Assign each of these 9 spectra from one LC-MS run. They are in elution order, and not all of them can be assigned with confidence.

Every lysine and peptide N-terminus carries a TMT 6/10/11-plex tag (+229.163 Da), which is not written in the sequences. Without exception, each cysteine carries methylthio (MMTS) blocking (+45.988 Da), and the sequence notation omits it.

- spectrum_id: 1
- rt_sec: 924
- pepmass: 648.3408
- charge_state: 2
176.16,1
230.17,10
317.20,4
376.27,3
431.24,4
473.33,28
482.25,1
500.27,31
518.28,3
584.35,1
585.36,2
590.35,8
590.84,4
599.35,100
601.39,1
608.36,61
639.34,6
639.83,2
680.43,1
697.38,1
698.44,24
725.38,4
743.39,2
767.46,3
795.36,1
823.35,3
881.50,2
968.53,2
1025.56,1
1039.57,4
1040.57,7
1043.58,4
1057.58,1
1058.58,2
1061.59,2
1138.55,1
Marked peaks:
- y1 +K, 376.27
- y2 +P, 473.33
- y3 +Q, 601.39
- y4 +P, 698.44
- b1 +S, 317.20
- b2 +N, 431.24
- b5 +S[+79.9663]PQ, 823.35
- y3-NH3, 584.35
- y4-H2O, 680.43
- y5-H3PO4, 767.46
- y6-H3PO4, 881.50
- b3-H3PO4, 500.27
- b5-H3PO4, 725.38
- a5, 795.36
- precursor-H3PO4++, 599.35
- precursor-H2O++, 639.34
- precursor-NH3++, 639.83
- cleaved tag, 230.17
Plausible peptides:
  SNS[+79.9663]PQPK (confidence 0.99)
Chemical formula: C47[13C]8H93N12[15N]2O19P
Calculated monoisotopic mass: 1294.6688 Da
Residues the ladder does not order: none

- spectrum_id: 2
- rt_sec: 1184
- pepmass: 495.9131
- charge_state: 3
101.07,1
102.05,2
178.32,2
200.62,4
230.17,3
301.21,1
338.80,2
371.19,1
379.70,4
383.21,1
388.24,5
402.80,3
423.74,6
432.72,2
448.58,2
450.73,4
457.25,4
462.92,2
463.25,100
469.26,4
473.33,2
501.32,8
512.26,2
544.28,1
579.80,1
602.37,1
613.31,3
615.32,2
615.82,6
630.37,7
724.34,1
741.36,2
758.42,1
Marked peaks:
- b1 +A, 301.21
- b2 +S, 388.24
- b3 +L, 501.32
- b4 +E, 630.37
- b5 +Q, 758.42
- y3-H3PO4++, 200.62
- y6-H3PO4++, 379.70
- y9-H3PO4++, 544.28
- a3, 473.33
- a4, 602.37
- precursor-H3PO4+++, 463.25
- imm(Q), 101.07
- imm(E), 102.05
- cleaved tag, 230.17
Plausible peptides:
  ASLEQTERS[+79.9663]R (confidence 0.85)
  ASLEQT[+79.9663]ERSR (confidence 0.10)
The fragments leave the site open.
Chemical formula: C54[13C]4H102N18[15N]O24P
Calculated monoisotopic mass: 1484.7187 Da
Residues the ladder does not order: T6-R10

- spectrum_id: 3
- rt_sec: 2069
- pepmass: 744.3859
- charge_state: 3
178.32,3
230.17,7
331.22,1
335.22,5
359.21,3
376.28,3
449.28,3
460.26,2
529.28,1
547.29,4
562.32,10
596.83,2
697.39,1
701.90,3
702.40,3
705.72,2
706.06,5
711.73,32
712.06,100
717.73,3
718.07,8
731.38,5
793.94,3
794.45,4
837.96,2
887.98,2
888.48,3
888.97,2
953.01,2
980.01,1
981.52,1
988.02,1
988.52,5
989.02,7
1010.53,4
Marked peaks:
- y1 +K, 376.28
- y3++ +HR, 335.22
- y5++ +VE, 449.28
- y7++ +PE, 562.32
- b1 +E, 359.21
- b2 +T, 460.26
- b3 +S, 547.29
- b5 +PS, 731.38
- y8-H3PO4++, 596.83
- y10-H3PO4++, 701.90
- y12-H3PO4++, 793.94
- y14-H3PO4++, 887.98
- b3-H2O, 529.28
- b8-H3PO4, 1010.53
- a1, 331.22
- precursor-H3PO4+++, 711.73
- cleaved tag, 230.17
- y10-H3PO4++ isotope, 702.40
- y12-H3PO4++ isotope, 794.45
- y14-H3PO4++ isotope, 888.48
Plausible peptides:
  ETSPSPLS[+79.9663]PEVEHRK (confidence 0.99)
Chemical formula: C88[13C]8H158N23[15N]2O33P
Calculated monoisotopic mass: 2230.1401 Da
Residues the ladder does not order: P4-S5, P6-S8, P9-E10, V11-E12, H13-R14

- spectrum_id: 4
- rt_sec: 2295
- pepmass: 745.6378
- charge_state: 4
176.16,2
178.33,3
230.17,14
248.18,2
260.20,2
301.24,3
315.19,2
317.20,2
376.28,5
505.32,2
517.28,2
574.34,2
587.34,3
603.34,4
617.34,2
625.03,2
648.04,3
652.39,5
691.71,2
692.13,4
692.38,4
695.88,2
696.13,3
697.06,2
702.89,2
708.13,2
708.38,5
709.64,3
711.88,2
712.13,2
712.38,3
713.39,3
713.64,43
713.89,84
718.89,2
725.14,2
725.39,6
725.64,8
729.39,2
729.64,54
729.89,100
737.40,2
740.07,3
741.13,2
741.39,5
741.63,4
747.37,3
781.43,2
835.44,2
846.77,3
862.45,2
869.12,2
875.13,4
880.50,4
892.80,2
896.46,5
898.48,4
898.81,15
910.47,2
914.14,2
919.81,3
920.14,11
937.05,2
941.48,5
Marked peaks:
- y1 +K, 376.28
- y2 +E, 505.32
- y3 +F, 652.39
- y4 +E, 781.43
- y5 +E, 910.47
- b1 +S, 317.20
- b3 +AE, 517.28
- b5 +TE, 747.37
- b7++ +KE, 617.34
- precursor-CH4SO++++, 729.64
- precursor-H2O++++, 741.13
- precursor-NH3++++, 741.39
- cleaved tag, 230.17
- precursor-CH4SO++++ isotope, 729.89
- precursor-NH3++++ isotope, 741.63
Plausible peptides:
  SAETEKEM[+15.9949]ANM[+15.9949]KEEFEK (confidence 0.90)
Chemical formula: C116[13C]16H215N25[15N]4O43S2
Calculated monoisotopic mass: 2978.5388 Da
Residues the ladder does not order: A2-E3, T4-E5, K6-E7, M8-K12

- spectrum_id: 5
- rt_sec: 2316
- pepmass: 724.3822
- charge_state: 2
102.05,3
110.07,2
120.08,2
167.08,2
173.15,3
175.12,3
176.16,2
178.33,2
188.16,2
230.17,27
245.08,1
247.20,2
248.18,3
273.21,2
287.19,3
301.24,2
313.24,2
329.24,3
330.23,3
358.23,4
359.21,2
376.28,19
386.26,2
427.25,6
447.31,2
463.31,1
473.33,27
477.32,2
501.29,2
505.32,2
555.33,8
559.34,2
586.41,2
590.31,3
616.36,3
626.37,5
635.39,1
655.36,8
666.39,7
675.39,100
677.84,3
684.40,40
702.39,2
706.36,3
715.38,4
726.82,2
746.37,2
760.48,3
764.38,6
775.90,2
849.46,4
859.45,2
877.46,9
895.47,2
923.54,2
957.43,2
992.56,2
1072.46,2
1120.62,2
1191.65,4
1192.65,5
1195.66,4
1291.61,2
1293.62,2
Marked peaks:
- y1 +K, 376.28
- y2 +P, 473.33
- y3 +I, 586.41
- y5 +SS, 760.48
- y6 +Y, 923.54
- b1 +G, 287.19
- b2 +A, 358.23
- y7-H3PO4, 992.56
- b3-H3PO4, 427.25
- b4-H3PO4, 590.31
- b6-H3PO4, 764.38
- b7-H3PO4, 877.46
- b7-H2O, 957.43
- a2, 330.23
- precursor-H3PO4++, 675.39
- precursor-H2O++, 715.38
- cleaved tag, 230.17
Plausible peptides:
  GAS[+79.9663]YSSIPK (confidence 0.99)
Chemical formula: C56[13C]8H105N12[15N]2O21P
Calculated monoisotopic mass: 1446.7525 Da
Residues the ladder does not order: none

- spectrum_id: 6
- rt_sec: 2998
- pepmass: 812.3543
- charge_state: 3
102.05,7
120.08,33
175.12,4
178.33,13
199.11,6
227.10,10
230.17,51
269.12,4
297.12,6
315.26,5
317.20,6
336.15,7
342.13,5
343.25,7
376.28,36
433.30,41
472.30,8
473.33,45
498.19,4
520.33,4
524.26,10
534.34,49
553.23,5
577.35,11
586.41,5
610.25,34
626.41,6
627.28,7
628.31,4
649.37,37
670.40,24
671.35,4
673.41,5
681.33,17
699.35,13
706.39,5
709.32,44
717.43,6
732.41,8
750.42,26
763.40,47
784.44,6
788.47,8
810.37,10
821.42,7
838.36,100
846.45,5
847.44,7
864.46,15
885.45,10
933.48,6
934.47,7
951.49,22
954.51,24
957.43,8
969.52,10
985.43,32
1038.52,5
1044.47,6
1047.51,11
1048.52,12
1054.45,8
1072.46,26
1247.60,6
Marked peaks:
- y1 +K, 376.28
- y2 +G, 433.30
- y3 +T, 534.34
- y4 +D, 649.37
- y5 +T, 750.42
- y6 +N, 864.46
- y7 +S, 951.49
- y8 +S, 1038.52
- b1 +S, 317.20
- b3 +CS, 553.23
- b4 +G, 610.25
- b5 +V, 709.32
- b6 +E, 838.36
- b7 +F, 985.43
- b8 +S, 1072.46
- y5-H2O, 732.41
- y6-H2O, 846.45
- y6-NH3, 847.44
- y7-H2O, 933.48
- y7-NH3, 934.47
- b8-H2O, 1054.45
- a5, 681.33
- a6, 810.37
- a7, 957.43
- a8, 1044.47
- imm(E), 102.05
- imm(F), 120.08
- cleaved tag, 230.17
Plausible peptides:
  SCSGVEFSTS[+79.9663]GSSNTDTGK (confidence 0.70)
  SCSGVEFST[+79.9663]SGSSNTDTGK (confidence 0.25)
The fragments leave the site open.

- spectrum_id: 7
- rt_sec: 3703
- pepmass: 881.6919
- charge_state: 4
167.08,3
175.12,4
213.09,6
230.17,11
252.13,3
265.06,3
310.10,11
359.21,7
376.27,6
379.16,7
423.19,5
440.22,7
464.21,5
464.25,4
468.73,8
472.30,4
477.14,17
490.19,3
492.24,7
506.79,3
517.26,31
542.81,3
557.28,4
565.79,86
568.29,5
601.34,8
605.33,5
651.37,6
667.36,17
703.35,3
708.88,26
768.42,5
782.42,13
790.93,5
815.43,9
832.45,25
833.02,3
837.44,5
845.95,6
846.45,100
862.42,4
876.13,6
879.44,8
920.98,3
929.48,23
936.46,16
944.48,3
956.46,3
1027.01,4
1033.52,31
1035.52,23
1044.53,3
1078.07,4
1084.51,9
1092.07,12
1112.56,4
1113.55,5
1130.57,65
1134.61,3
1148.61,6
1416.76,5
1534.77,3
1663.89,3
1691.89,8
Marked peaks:
- y1 +R, 175.12
- y4 +QHQ, 568.29
- y5 +V, 667.36
- y7 +PD, 879.44
- y7++, 440.22
- y8 +G, 936.46
- y8++, 468.73
- y9 +P, 1033.52
- y9++, 517.26
- y10 +P, 1130.57
- y10++, 565.79
- b1 +E, 359.21
- b2 +I, 472.30
- b3 +E, 601.34
- b5 +VD, 815.43
- b6 +E, 944.48
- b7++ +K, 651.37
- b8 +D, 1416.76
- b8++, 708.88
- b9++ +F, 782.42
- b10 +Q, 1691.89
- b10++, 846.45
- b14++, 1084.51
- y7-NH3, 862.42
- y10-H2O, 1112.56
- y10-NH3, 1113.55
- y10-NH3++, 557.28
- b10-H2O++, 837.44
- b12-H3PO4++, 929.48
- b14-H3PO4++, 1035.52
- b15-H3PO4++, 1092.07
- b16-H3PO4++, 1148.61
- a10, 1663.89
- internal PD, 213.09
- internal PPG, 252.13
- internal PS[+79.9663], 265.06
- internal PPGPD, 464.21
- internal PS[+79.9663]PD, 477.14
- cleaved tag, 230.17
Plausible peptides:
  EIEVDEKDFQPS[+79.9663]PDLIPPGPDVQHQR (confidence 0.99)
Chemical formula: C147[13C]8H242N37[15N]2O52P
Calculated monoisotopic mass: 3522.7438 Da
Residues the ladder does not order: V4-D5, P11-D14, P20-D21, Q23-Q25

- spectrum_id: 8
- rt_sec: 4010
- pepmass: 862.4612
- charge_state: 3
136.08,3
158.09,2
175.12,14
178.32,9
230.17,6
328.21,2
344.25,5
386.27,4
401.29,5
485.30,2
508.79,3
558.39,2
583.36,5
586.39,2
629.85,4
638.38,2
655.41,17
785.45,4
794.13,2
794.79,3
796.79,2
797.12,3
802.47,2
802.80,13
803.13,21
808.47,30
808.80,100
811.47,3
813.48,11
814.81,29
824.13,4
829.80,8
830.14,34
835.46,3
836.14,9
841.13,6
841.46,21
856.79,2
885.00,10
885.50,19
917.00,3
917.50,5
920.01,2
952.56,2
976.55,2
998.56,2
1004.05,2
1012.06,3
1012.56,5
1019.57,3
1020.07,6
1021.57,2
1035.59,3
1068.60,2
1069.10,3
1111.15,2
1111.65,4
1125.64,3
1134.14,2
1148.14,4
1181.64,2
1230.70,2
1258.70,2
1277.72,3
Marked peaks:
- y1 +R, 175.12
- y3 +LI, 401.29
- y7, 813.48
- y8++ +R, 485.30
- y15++, 917.00
- b1 +R, 386.27
- b3 +SL, 586.39
- y1-NH3, 158.09
- y8-NH3, 952.56
- y15-CH4SO++, 885.00
- b4-H3PO4, 655.41
- b4-H3PO4++, 328.21
- b7-H3PO4++, 508.79
- b9-H3PO4, 1258.70
- b9-H3PO4++, 629.85
- a3, 558.39
- precursor-H3PO4+++, 829.80
- precursor-CH4SO+++, 841.13
- precursor-NH3+++, 856.79
- imm(Y), 136.08
- cleaved tag, 230.17
- y15-CH4SO++ isotope, 885.50
- y15++ isotope, 917.50
Plausible peptides:
  RSLS[+79.9663]PTYIELM[+15.9949]RPVSELIR (confidence 0.98)
Chemical formula: C108[13C]4H191N29[15N]O35PS
Calculated monoisotopic mass: 2584.3651 Da
Residues the ladder does not order: S2-L3, P5-M11, P13-E16

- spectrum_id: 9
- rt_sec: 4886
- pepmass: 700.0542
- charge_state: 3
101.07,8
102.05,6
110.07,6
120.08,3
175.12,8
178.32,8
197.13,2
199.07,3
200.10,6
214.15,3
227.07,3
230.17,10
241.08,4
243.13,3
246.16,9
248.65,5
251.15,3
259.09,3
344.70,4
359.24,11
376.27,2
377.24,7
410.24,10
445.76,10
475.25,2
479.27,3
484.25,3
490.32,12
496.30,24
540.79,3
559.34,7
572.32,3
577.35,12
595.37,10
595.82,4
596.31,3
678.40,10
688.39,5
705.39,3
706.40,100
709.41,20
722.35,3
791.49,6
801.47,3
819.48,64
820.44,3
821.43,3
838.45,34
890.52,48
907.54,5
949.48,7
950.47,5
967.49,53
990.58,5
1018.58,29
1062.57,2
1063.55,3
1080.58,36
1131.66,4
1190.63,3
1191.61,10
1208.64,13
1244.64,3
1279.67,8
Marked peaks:
- y1 +R, 175.12
- y2 +A, 246.16
- y3 +L, 359.24
- y4 +H, 496.30
- y4++, 248.65
- y5 +V, 595.37
- y6 +N, 709.41
- y7 +E, 838.45
- y8 +E, 967.49
- y8++, 484.25
- y9 +L, 1080.58
- y9++, 540.79
- y10 +Q, 1208.64
- y11 +A, 1279.67
- b1 +F, 377.24
- b2 +L, 490.32
- b3 +S, 577.35
- b4 +E, 706.40
- b5 +L, 819.48
- b6 +A, 890.52
- b7 +Q, 1018.58
- b8 +L, 1131.66
- y4-NH3, 479.27
- y7-H2O, 820.44
- y7-NH3, 821.43
- y8-H2O, 949.48
- y8-NH3, 950.47
- y8-H2O++, 475.25
- y9-H2O, 1062.57
- y9-NH3, 1063.55
- y10-H2O, 1190.63
- y10-NH3, 1191.61
- y10-H2O++, 595.82
- y10-NH3++, 596.31
- b3-H2O, 559.34
- b4-H2O, 688.39
- b5-H2O, 801.47
- a4, 678.40
- a5, 791.49
- a7, 990.58
- internal AQ, 200.10
- internal EE-H2O, 241.08
- internal EL, 243.13
- internal HL, 251.15
- internal EE, 259.09
- imm(Q), 101.07
- imm(E), 102.05
- imm(H), 110.07
- imm(F), 120.08
- cleaved tag, 230.17
Plausible peptides:
  FLSELAQLEENVHLAR (confidence 0.99)
Chemical formula: C91[13C]4H153N24[15N]O28
Calculated monoisotopic mass: 2097.1421 Da
Residues the ladder does not order: none

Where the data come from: Species of origin: Mus musculus. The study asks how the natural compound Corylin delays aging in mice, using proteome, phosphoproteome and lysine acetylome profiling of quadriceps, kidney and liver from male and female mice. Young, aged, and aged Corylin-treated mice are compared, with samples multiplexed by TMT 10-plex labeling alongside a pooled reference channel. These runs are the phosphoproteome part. The sample: strain: C57BL/6J; material: quadriceps muscle; extract: TiO2 phosphopeptide enrichment (acetyl-lysine flow-through); sex: female; mixed groups: young, aged, aged + Corylin, pooled reference. The digest was prepared with trypsin. The mass spectrometer used for acquisition was Orbitrap Fusion Lumos.